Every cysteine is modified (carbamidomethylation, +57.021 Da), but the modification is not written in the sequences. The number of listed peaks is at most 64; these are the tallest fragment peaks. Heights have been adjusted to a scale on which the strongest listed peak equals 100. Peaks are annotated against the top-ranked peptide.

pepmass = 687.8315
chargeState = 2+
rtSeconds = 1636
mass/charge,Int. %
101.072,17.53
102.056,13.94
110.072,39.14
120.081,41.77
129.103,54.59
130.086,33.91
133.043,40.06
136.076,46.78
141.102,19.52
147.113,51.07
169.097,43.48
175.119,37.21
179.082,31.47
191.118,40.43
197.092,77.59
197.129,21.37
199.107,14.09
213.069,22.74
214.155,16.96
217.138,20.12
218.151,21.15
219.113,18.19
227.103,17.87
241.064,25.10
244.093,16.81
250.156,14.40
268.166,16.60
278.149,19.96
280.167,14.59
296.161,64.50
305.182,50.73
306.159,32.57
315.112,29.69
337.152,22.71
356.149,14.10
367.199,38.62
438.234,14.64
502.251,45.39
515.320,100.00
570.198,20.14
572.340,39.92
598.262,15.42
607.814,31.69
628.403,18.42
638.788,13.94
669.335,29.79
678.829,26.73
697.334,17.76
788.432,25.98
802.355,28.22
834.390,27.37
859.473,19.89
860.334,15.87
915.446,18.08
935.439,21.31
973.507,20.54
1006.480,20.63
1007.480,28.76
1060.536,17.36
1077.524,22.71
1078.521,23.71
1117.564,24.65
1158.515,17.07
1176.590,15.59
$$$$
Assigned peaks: 515.320 (y5), 129.103 (y1-H2O), 147.113 (y1), 305.182 (y3), 133.043 (a1), 130.086 (y1-NH3), 607.814 (y12++), 315.112 (b3), 678.829 (prec-H2O++), 788.432 (y7), 1117.564 (y11), 218.151 (y2), 973.507 (y9), 570.198 (b6-NH3), 859.473 (y8), 628.403 (y6), 1060.536 (y10), 860.334 (b8)
Suggested sequence: CPGSNACLPLSAK
Estimated probability: 99%
Other contenders: none in contention
Theoretical neutral mass: 1373.6432 Da
Error: +3.8 ppm
Observed mass: 1373.648 Da
Residues whose order the peaks leave open: P9-L10

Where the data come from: Protein digestion was performed with trypsin. The peptide ions were fragmented by HCD.